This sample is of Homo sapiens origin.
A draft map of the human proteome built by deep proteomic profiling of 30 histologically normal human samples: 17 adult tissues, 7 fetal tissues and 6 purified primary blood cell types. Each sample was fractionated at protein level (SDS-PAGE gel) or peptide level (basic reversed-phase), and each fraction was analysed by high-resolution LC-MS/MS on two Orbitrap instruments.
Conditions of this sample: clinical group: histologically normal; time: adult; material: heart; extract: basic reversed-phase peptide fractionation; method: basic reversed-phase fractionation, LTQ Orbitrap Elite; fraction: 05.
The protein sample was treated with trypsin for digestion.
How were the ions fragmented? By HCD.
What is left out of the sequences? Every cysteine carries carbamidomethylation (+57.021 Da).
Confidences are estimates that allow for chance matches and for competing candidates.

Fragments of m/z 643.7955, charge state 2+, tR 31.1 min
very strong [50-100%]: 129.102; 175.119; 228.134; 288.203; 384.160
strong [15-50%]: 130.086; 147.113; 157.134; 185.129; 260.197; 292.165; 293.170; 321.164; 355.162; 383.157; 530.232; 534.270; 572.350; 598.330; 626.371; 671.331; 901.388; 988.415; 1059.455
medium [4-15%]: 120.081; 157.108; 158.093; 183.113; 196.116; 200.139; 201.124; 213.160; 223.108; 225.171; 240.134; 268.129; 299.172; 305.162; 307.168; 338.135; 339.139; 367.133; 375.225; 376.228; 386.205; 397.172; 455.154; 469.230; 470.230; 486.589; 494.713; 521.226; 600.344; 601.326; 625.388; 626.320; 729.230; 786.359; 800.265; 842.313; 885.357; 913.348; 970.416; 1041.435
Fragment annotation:
- y1 +K, 147.113
- y2 +L, 260.197
- y4 +CN, 534.270
- y5 +H, 671.331
- y6 +D, 786.359
- y7 +D, 901.388
- y8 +S, 988.415
- y8^2, 494.713
- y9 +A, 1059.455
- y9^2, 530.232
- b2 +(carb)-AL, 228.134
- b3 +A, 299.172
- b4 +S, 386.205
- b8, 913.348
- y1-H2O, 129.102
- y1-NH3, 130.086
- y9-H2O, 1041.435
- y9-H2O^2, 521.226
- a2, 200.139
- a8, 885.357
- internal SDDH, 455.154
Top candidate: (carb)-ALASDDHCNLK
ID confidence: high
Molecular formula: C51H83N17O20S
Calculated monoisotopic mass: 1285.5721 Da
Precursor mass error: +3.4 ppm
Intensity explained: 41%
Backbone bonds with an ion: 9 of 10
Protein: Myomesin-1 (MYOM1, P52179)
Position in protein: 1612-1622
Order not shown by the fragments: A1-L2